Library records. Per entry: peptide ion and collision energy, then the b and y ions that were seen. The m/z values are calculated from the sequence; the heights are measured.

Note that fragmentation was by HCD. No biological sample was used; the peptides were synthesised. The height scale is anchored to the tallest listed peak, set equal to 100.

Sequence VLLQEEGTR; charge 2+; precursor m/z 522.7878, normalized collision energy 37
175.119 [10] y1;
213.160 [50] b2;
276.167 [2] y2;
326.244 [2] b3;
333.188 [24] y3;
360.170 [2] y6++;
416.712 [1] y7++;
462.231 [24] y4;
591.273 [51] y5;
719.332 [64] y6;
832.416 [100] y7;
945.500 [16] y8

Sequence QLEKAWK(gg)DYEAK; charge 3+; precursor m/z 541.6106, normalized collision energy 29
147.113 [46] y1;
218.150 [100] y2;
242.150 [6] b2;
347.193 [14] y3;
371.193 [2] b3;
434.214 [18] y6++;
510.256 [48] y4;
527.254 [24] y7++;
562.772 [9] y8++;
625.283 [92] y5;
626.820 [34] y9++;
691.341 [51] y10++;
738.859 [6] b11++;
747.883 [19] y11++;
756.404 [20] b6;
867.421 [25] y6;
1053.500 [10] y7;
1124.537 [12] y8

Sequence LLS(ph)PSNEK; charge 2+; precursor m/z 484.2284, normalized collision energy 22
147.113 [3] y1;
227.175 [46] b2;
276.155 [2] y2;
371.144 [1] y6++;
390.198 [3] y3;
394.174 [31] b3;
427.686 [23] y7++;
477.230 [6] y4;
574.283 [57] y5;
741.281 [100] y6;
821.344 [1] b7;
854.366 [17] y7

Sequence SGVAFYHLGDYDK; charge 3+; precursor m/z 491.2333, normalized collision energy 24
145.061 [11] b2;
147.113 [4] y1;
244.129 [15] b3;
262.140 [2] y2;
315.166 [3] b4;
424.201 [8] y7++;
425.203 [6] y3;
505.733 [14] y8++;
579.267 [28] y9++;
597.251 [8] y5;
605.780 [1] b11++;
614.785 [100] y10++;
664.320 [22] y11++;
692.830 [17] y12++;
710.336 [6] y6;
847.394 [5] y7;
1010.458 [3] y8

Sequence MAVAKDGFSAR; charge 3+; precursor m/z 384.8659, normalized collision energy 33
175.119 [10] y1;
203.085 [13] b2;
246.156 [3] y2;
302.153 [2] b3;
333.188 [14] y3;
390.704 [25] y7++;
426.222 [19] y8++;
454.221 [7] b9++;
475.756 [5] y9++;
480.257 [7] y4;
511.275 [6] y10++;
537.278 [64] y5;
652.305 [100] y6;
780.400 [28] y7;
851.437 [34] y8

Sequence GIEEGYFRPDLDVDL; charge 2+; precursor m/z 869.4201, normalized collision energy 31
132.102 [22] y1;
171.113 [88] b2;
247.129 [100] y2;
300.155 [42] b3;
346.197 [8] y3;
429.198 [12] b4;
486.219 [6] b5;
639.312 [2] b11++;
649.283 [7] b6;
696.825 [4] b12++;
746.359 [5] b13++;
786.388 [16] y7;
796.351 [4] b7;
803.873 [1] b14++;
942.489 [29] y8;
952.452 [54] b8;
1089.557 [43] y9;
1164.532 [23] b10;
1252.621 [22] y10;
1277.616 [13] b11;
1309.642 [60] y11;
1392.643 [83] b12;
1438.685 [29] y12;
1491.711 [22] b13;
1567.728 [15] y13;
1606.738 [9] b14